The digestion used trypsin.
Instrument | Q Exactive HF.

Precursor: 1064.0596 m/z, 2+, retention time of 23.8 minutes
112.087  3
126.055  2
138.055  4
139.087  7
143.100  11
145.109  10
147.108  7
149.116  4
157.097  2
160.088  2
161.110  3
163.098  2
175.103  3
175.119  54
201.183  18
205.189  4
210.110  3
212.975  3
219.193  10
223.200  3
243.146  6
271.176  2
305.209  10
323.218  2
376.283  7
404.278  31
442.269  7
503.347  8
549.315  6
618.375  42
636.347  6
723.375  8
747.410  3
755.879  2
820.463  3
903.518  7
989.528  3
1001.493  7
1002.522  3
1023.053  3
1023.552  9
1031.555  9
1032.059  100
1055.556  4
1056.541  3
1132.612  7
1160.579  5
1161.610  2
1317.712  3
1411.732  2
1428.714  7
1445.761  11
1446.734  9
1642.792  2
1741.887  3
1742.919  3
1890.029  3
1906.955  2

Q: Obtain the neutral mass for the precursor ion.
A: The expression (m/z − 1.00728) × 2 evaluates to 2126.105 Da.

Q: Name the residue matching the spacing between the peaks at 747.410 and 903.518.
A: Observed 156.108, residue mass 156.101, matched to arginine (R).

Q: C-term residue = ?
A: Arginine, symbol R.

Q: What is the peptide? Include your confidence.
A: [iTRAQ8plex]-VVDEREQM[Oxidation]AISGGFIR, confident

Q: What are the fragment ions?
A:
112.087 → imm R-NH3
175.119 → y_1
271.176 → y_2-NH3
305.209 → cleaved tag
376.283 → a_1
404.278 → b_1
503.347 → b_2
549.315 → y_5
618.375 → b_3
636.347 → y_6
747.410 → b_4
820.463 → y_8
903.518 → b_5
1031.555 → y_10-CH4SO
1032.059 → prec-CH4SO 2+
1055.556 → prec-NH3 2+

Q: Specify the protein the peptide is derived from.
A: Multifunctional fusion protein (A0A3Q1G6R5), residues 118 to 133 (shared; other genes: 1).

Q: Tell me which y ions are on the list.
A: y1, y5, y6 and y8.

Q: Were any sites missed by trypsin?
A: 1 missed: after R5.

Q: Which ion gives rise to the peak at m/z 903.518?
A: The peak at m/z 903.518 is b_5: the first 5 residues (VVDER), charge 1+.